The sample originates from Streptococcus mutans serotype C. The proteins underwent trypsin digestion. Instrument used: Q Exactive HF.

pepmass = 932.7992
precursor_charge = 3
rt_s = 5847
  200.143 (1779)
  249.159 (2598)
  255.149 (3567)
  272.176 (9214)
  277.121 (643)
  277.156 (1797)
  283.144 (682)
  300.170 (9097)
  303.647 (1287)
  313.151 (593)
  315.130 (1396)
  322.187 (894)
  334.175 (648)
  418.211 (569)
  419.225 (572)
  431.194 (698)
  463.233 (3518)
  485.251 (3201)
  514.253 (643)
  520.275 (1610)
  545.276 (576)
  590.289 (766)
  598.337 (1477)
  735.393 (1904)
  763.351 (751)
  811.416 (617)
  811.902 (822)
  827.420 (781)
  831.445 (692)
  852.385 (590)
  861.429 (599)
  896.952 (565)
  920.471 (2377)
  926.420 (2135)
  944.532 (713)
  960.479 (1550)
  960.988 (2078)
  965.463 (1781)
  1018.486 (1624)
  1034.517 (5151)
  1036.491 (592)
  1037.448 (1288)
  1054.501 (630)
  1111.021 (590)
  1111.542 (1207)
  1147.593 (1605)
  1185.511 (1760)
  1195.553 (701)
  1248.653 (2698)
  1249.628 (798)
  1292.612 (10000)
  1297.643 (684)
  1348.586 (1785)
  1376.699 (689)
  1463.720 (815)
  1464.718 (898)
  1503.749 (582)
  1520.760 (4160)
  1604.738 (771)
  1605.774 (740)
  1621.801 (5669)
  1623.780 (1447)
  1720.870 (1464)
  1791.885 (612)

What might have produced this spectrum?
WLYLGEDGAAVTGSQTINGQHLYFR [firm, 99%]

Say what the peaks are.
249.159 = int(LY-CO), 272.176 = a2, 277.156 = int(LY), 300.170 = b2, 315.130 = int(DGAA), 322.187 = y2, 334.175 = int(YLG), 463.233 = b3, 485.251 = y3, 598.337 = y4, 735.393 = y5, 811.416 = y14^2, 920.471 = y7, 960.479 = y18^2, 960.988 = y18^2 13C, 1034.517 = y8, 1111.021 = y21^2, 1147.593 = y9, 1248.653 = y10, 1376.699 = y11, 1463.720 = y12, 1464.718 = y12 13C, 1503.749 = y13-NH3, 1520.760 = y13, 1621.801 = y14, 1720.870 = y15, 1791.885 = y16
Probably mixed in: VGDGPFPTELFDQTGER (2+, m/z 932.94): 590.289 = y5, 852.385 = y7, 965.463 = y8, 1195.553 = y10, 1292.612 = y11